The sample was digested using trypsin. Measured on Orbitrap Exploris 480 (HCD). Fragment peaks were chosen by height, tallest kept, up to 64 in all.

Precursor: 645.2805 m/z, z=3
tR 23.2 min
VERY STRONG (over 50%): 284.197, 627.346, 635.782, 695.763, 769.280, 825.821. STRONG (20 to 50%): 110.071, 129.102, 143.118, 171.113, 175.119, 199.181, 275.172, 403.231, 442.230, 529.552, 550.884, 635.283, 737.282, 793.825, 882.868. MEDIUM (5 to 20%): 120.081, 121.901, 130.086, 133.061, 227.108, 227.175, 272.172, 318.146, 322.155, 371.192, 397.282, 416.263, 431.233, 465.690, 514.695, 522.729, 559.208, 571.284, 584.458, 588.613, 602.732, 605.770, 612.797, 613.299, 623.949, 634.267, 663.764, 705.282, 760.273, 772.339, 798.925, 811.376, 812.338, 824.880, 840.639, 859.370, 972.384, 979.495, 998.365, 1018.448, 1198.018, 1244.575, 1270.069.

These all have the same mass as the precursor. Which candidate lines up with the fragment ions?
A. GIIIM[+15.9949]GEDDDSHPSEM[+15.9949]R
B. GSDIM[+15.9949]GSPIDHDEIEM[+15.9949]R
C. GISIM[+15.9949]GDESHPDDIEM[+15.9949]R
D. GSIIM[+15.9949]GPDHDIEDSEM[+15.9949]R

Option A, GIIIM[+15.9949]GEDDDSHPSEM[+15.9949]R. b and y ion matches: 13 for A, 3 for B, 3 for C and 2 for D.

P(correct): 0.99
Peak assignments:
Imm-H: 110.071
a2+: 143.118
b2+: 171.113
y1+: 175.119
b3+: 284.197
y5++: 318.146
y2+: 322.155
b4+: 397.282
int IIM[+15.9949]G: 431.233
y14+++: 550.884
y5-CH4SO+: 571.284
y10++: 602.732
prec-CH4SO+++: 623.949
y5+: 635.283
y12-CH4SO++: 663.764
y12++: 695.763
y13-CH4SO++: 737.282
y13-H2O++: 760.273
y13++: 769.280
y6+: 772.339
y14-CH4SO++: 793.825
y14++: 825.821
y7+: 859.370